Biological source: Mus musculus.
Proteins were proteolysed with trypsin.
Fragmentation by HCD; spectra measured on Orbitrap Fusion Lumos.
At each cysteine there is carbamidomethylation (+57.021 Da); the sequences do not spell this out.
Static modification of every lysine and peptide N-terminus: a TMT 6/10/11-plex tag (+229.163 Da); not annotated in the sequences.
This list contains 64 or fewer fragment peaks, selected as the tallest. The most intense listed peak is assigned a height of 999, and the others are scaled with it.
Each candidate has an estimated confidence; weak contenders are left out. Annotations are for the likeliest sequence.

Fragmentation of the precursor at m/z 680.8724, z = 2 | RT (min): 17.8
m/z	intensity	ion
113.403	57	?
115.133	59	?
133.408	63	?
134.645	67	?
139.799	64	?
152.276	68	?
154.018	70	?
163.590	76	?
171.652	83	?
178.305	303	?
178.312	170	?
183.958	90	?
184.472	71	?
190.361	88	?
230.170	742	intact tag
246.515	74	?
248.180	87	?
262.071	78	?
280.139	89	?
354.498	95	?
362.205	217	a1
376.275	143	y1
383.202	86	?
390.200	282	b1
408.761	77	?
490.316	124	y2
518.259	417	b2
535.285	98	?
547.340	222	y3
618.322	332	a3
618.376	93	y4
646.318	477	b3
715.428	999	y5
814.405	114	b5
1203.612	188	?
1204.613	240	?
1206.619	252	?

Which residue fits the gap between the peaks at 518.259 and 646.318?
For a gap of 128.059, the match is glutamine (Q), with residue mass 128.059.

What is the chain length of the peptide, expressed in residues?
Residues: 8.

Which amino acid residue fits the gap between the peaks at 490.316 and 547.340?
The two peaks differ by 57.024; this matches glycine (G), residue mass 57.021.

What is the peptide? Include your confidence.
CQQPAGNK, 99%

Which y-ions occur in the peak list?
y1, y2, y3, y4 and y5.

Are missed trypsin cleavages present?
The peptide contains none.